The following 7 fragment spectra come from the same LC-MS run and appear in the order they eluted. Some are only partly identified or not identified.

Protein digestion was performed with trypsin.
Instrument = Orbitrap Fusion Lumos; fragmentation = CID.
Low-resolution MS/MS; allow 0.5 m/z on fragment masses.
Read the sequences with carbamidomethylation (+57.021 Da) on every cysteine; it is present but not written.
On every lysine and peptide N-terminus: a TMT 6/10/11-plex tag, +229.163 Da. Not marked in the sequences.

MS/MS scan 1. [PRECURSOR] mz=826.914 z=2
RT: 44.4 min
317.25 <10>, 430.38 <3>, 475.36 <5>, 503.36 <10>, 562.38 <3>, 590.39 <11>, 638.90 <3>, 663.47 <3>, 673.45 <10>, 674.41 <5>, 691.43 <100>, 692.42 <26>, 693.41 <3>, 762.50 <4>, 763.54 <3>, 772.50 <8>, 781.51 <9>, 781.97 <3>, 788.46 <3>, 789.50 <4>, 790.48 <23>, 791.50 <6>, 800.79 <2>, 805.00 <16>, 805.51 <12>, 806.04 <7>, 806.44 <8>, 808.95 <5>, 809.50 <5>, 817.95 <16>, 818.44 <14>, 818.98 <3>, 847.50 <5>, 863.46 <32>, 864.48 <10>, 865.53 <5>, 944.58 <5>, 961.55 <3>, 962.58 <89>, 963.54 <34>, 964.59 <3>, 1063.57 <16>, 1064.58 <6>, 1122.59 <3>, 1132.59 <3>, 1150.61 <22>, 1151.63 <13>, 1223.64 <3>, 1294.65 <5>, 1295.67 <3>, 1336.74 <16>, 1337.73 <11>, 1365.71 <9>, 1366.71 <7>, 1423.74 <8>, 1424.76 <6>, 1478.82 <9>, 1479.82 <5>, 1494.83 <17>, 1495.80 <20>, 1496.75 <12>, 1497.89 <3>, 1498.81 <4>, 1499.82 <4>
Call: SWSTVGN[Deamidated]CTAALR
Posterior probability: 80%
Lower-ranked matches: anything else (20%)
Observed mass: 1651.813 Da
Peak annotations: 317.25 = b1 | 430.38 = y4 | 475.36 = a2 | 503.36 = b2 | 562.38 = a3 | 590.39 = b3 | 663.47 = a4 | 673.45 = b4-H2O or y6-H2O | 691.43 = y6 or b4 | 762.50 = a5 | 772.50 = b5-H2O | 788.46 = y7-H2O | 789.50 = y7-NH3 | 790.48 = b5 | 791.50 = b5 isotope | 817.95 = precursor-H2O++ | 847.50 = b6 | 863.46 = y8 | 864.48 = y8 isotope | 962.58 = y9 | 963.54 = y9 isotope | 1063.57 = y10 | 1064.58 = y10 isotope | 1122.59 = b8 | 1132.59 = y11-H2O | 1150.61 = y11 | 1151.63 = y11 isotope | 1223.64 = b9 | 1294.65 = b10 | 1295.67 = b10 isotope | 1336.74 = y12 | 1337.73 = y12 isotope | 1365.71 = b11 | 1366.71 = b11 isotope | 1478.82 = b12 | 1479.82 = b12 isotope

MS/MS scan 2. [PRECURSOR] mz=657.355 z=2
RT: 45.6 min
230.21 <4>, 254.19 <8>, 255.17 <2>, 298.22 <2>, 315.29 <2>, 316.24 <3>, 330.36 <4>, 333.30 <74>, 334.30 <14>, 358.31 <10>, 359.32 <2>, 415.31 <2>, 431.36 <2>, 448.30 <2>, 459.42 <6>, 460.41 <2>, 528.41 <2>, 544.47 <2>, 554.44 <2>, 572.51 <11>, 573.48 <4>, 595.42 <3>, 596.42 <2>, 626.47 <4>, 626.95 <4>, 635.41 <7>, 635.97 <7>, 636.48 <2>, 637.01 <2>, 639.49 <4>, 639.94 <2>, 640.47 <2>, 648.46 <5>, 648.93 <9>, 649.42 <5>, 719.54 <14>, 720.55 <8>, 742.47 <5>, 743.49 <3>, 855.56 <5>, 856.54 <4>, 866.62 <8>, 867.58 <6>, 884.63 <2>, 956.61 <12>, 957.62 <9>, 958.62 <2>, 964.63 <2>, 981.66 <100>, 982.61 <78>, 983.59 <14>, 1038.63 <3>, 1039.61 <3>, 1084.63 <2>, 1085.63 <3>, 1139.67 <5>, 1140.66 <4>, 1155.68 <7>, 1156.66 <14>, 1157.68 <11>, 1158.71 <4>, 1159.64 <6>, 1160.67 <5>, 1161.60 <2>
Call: QTLFFN[Deamidated]GTR
Posterior probability: 99%
Lower-ranked matches: none
Calculated mass: 1312.6978 Da
Backbone bonds with an ion: 8 of 8
Observed mass: 1312.695 Da
Peak annotations: 298.22 = y5++ | 315.29 = y3-H2O | 316.24 = y3-NH3 | 330.36 = a1 | 333.30 = y3 | 358.31 = b1 | 359.32 = b1 isotope | 459.42 = b2 | 460.41 = b2 isotope | 544.47 = a3 | 554.44 = b3-H2O | 572.51 = b3 | 573.48 = b3 isotope | 595.42 = y5 | 648.46 = precursor-H2O++ | 719.54 = b4 | 720.55 = b4 isotope | 742.47 = y6 | 743.49 = y6 isotope | 855.56 = y7 | 856.54 = y7 isotope | 866.62 = b5 | 956.61 = y8 | 957.62 = y8 isotope | 964.63 = b6-NH3 | 981.66 = b6 | 982.61 = b6 isotope | 1038.63 = b7 | 1139.67 = b8 | 1140.66 = b8 isotope

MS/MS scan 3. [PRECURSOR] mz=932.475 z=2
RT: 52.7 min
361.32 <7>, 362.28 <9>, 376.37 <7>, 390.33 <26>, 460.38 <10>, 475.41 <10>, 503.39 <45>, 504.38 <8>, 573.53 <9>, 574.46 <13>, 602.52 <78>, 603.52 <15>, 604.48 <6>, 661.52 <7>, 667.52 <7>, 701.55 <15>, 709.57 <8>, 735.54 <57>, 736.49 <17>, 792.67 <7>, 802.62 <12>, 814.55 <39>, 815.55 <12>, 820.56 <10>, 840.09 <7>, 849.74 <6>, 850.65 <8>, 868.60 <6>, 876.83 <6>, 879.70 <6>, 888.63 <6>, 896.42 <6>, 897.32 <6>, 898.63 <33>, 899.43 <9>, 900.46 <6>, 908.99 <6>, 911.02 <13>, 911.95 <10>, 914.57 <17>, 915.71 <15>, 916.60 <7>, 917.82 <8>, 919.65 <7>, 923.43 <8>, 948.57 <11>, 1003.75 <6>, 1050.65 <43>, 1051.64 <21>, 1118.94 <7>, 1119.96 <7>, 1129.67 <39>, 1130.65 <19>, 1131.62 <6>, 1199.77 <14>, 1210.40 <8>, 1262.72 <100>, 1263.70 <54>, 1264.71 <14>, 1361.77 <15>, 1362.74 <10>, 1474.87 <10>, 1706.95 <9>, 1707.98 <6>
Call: CLVPDTVN[Deamidated]LSSSWR
Posterior probability: 98%
Lower-ranked matches: none
Calculated mass: 1862.9399 Da
Backbone bonds with an ion: 7 of 13
Observed mass: 1862.935 Da
Peak annotations: 361.32 = y2 | 362.28 = a1 | 390.33 = b1 | 475.41 = a2 | 503.39 = b2 | 504.38 = b2 isotope | 574.46 = a3 | 602.52 = b3 | 603.52 = b3 isotope | 735.54 = y6 | 736.49 = y6 isotope | 814.55 = b5 | 815.55 = b5 isotope | 850.65 = y7 | 923.43 = precursor-H2O++ | 1050.65 = y9 | 1051.64 = y9 isotope | 1129.67 = b8 | 1130.65 = b8 isotope | 1262.72 = y11 | 1263.70 = y11 isotope | 1361.77 = y12 | 1362.74 = y12 isotope | 1474.87 = y13

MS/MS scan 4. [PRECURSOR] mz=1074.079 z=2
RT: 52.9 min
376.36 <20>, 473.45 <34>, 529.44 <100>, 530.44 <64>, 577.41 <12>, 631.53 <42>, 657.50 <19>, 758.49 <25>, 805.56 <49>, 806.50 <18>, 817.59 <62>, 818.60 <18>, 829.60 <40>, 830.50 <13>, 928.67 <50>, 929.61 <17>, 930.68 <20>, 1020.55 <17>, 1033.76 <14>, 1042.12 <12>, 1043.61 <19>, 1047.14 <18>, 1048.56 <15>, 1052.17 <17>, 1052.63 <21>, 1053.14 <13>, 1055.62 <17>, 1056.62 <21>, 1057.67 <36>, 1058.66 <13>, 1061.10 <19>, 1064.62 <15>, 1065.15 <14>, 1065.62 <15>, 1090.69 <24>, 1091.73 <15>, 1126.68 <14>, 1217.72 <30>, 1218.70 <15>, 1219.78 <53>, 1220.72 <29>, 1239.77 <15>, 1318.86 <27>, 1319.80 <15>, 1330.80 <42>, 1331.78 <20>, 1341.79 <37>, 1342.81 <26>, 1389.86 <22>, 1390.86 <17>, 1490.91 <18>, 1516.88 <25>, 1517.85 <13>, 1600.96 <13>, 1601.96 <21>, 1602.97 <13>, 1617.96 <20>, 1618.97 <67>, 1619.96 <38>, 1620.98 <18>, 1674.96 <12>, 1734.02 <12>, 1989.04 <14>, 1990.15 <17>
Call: AIN[Deamidated]QTAVECIWTGPK
Posterior probability: 95%
Lower-ranked matches: none
Calculated mass: 2146.1498 Da
Backbone bonds with an ion: 13 of 14
Observed mass: 2146.143 Da
Peak annotations: 376.36 = y1 | 473.45 = y2 | 529.44 = b3 | 631.53 = y4 | 657.50 = b4 | 758.49 = b5 | 817.59 = y5 | 818.60 = y5 isotope | 829.60 = b6 | 830.50 = b6 isotope | 928.67 = b7 | 929.61 = b7 isotope | 930.68 = y6 | 1057.67 = b8 | 1058.66 = b8 isotope | 1065.15 = precursor-H2O++ | 1090.69 = y7 | 1091.73 = y7 isotope | 1217.72 = b9 | 1218.70 = b9 isotope | 1219.78 = y8 | 1220.72 = y8 isotope | 1318.86 = y9 | 1319.80 = y9 isotope | 1330.80 = b10 | 1331.78 = b10 isotope | 1389.86 = y10 | 1390.86 = y10 isotope | 1490.91 = y11 | 1516.88 = b11 | 1517.85 = b11 isotope | 1600.96 = y12-H2O or b12-NH3 | 1601.96 = y12-NH3 | 1602.97 = y12-NH3 isotope | 1617.96 = b12 | 1618.97 = y12 | 1619.96 = y12 isotope | 1674.96 = b13 | 1734.02 = y13

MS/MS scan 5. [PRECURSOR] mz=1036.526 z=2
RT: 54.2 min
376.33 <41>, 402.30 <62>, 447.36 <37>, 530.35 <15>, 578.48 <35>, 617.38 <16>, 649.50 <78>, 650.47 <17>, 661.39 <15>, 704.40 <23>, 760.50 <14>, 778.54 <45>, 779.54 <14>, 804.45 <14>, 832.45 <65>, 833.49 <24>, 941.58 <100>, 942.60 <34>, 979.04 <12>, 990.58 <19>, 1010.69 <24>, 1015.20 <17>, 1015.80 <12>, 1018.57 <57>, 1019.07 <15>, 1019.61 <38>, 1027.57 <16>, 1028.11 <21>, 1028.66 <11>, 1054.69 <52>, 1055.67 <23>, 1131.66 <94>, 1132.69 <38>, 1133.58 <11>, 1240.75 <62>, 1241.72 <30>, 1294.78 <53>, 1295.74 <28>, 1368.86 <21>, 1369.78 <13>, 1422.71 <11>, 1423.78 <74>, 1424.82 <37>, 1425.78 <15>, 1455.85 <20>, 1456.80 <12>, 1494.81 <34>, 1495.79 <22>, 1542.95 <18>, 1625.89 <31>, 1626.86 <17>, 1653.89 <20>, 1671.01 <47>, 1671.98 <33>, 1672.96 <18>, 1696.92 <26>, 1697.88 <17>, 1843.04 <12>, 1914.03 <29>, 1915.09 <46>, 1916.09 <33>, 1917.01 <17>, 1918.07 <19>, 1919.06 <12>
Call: GN[Deamidated]QSSQWLYEAMAK
Posterior probability: 90%
Lower-ranked matches: GNQ[Deamidated]SSQWLYEAMAK (10%)
Calculated mass: 2071.0450 Da
Backbone bonds with an ion: 12 of 13
Observed mass: 2071.037 Da
Peak annotations for the first candidate: 376.33 = y1 | 402.30 = b2 | 447.36 = y2 | 530.35 = b3 | 578.48 = y3 | 617.38 = b4 | 649.50 = y4 | 650.47 = y4 isotope | 704.40 = b5 | 760.50 = y5-H2O | 778.54 = y5 | 779.54 = y5 isotope | 804.45 = a6 | 832.45 = b6 | 833.49 = b6 isotope | 941.58 = y6 | 942.60 = y6 isotope | 990.58 = a7 | 1018.57 = b7 | 1027.57 = precursor-H2O++ | 1054.69 = y7 | 1055.67 = y7 isotope | 1131.66 = b8 | 1132.69 = b8 isotope | 1240.75 = y8 | 1241.72 = y8 isotope | 1294.78 = b9 | 1295.74 = b9 isotope | 1368.86 = y9 | 1369.78 = y9 isotope | 1423.78 = b10 | 1424.82 = b10 isotope | 1455.85 = y10 | 1456.80 = y10 isotope | 1494.81 = b11 | 1495.79 = b11 isotope | 1542.95 = y11 | 1625.89 = b12 | 1626.86 = b12 isotope | 1653.89 = y12-NH3 | 1671.01 = y12 | 1671.98 = y12 isotope | 1696.92 = b13 | 1697.88 = b13 isotope

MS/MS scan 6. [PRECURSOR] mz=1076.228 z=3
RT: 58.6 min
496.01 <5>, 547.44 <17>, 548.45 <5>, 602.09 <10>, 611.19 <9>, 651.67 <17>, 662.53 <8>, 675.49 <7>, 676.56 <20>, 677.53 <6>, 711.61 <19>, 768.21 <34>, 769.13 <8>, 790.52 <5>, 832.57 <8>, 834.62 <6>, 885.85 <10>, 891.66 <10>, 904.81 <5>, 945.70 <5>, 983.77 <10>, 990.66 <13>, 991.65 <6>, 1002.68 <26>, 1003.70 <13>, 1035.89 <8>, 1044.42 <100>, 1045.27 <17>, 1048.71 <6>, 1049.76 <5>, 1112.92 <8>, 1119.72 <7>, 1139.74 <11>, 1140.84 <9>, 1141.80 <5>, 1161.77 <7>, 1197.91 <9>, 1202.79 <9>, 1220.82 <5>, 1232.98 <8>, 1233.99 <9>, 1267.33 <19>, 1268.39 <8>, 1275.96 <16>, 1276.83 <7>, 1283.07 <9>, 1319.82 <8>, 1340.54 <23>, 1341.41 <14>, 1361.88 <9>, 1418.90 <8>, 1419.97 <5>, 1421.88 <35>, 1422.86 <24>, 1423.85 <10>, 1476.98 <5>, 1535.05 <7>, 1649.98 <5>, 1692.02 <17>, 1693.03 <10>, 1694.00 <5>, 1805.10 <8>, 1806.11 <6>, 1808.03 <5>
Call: AFIN[Deamidated]GTGVETVVSADLPNAHGLAVDWVSR at M+1
Posterior probability: 90%
Lower-ranked matches: none
Calculated mass: 3224.6669 Da
Backbone bonds with an ion: 17 of 28
Observed mass: 3225.662 Da (M+1 peak)
Peak annotations: 547.44 = y4 | 548.45 = y4 isotope | 611.19 = b10++ | 662.53 = y5 | 676.56 = b4 | 677.53 = b4 isotope | 711.61 = y13++ | 768.21 = y14++ | 832.57 = y7 | 834.62 = b6 | 891.66 = b7 | 904.81 = y17++ | 945.70 = y8 | 990.66 = b8 | 991.65 = b8 isotope | 1002.68 = y9 | 1044.42 = b19++ | 1112.92 = b20++ | 1119.72 = b9 | 1139.74 = y10 | 1140.84 = y10 isotope | 1197.91 = b22++ | 1202.79 = b10-H2O | 1220.82 = b10 | 1275.96 = y25++ | 1283.07 = b24++ | 1319.82 = b11 | 1340.54 = b25++ | 1418.90 = b12 | 1419.97 = b12 isotope | 1421.88 = y13 | 1422.86 = y13 isotope | 1535.05 = y14 | 1649.98 = y15 | 1692.02 = b15 | 1693.03 = b15 isotope | 1805.10 = b16 | 1806.11 = b16 isotope | 1808.03 = y17

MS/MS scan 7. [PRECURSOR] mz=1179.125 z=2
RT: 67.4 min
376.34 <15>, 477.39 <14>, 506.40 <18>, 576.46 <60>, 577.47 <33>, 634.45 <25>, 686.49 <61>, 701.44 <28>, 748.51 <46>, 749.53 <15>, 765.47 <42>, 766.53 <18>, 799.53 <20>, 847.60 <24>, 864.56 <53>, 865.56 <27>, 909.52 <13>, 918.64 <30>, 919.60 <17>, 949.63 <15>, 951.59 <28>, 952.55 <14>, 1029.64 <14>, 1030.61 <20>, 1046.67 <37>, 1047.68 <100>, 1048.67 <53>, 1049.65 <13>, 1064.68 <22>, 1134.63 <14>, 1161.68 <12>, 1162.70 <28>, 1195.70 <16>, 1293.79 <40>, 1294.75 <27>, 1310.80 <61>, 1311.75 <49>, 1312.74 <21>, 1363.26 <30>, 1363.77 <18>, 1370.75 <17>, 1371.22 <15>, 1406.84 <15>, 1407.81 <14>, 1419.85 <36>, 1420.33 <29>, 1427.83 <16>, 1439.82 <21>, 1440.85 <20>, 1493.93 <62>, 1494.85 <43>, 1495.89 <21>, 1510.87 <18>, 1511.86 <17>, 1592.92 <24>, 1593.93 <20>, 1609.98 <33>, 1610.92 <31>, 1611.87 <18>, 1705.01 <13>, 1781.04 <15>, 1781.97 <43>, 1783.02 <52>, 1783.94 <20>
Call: IYAGMVSLMDEAVGN[Deamidated]VTK
Posterior probability: 99%
Lower-ranked matches: none
Calculated mass: 2356.2424 Da
Backbone bonds with an ion: 15 of 17
Observed mass: 2356.235 Da
Peak annotations: 376.34 = y1 | 477.39 = y2 | 506.40 = b2 | 576.46 = y3 | 634.45 = b4 | 748.51 = y5 | 749.53 = y5 isotope | 765.47 = b5 | 766.53 = b5 isotope | 847.60 = y6 | 864.56 = b6 | 865.56 = b6 isotope | 918.64 = y7 | 919.60 = y7 isotope | 951.59 = b7 | 952.55 = b7 isotope | 1029.64 = y8-H2O | 1030.61 = y8-NH3 | 1046.67 = b8-H2O | 1047.68 = y8 | 1048.67 = y8 isotope | 1064.68 = b8 | 1162.70 = y9 | 1195.70 = b9 | 1293.79 = y10 | 1294.75 = y10 isotope | 1310.80 = b10 | 1311.75 = b10 isotope | 1406.84 = y11 | 1407.81 = y11 isotope | 1439.82 = b11 | 1440.85 = b11 isotope | 1493.93 = y12 | 1494.85 = y12 isotope | 1510.87 = b12 | 1511.86 = b12 isotope | 1592.92 = y13 | 1593.93 = y13 isotope | 1609.98 = b13 | 1610.92 = b13 isotope | 1781.04 = y15 | 1781.97 = b15 | 1783.02 = b15 isotope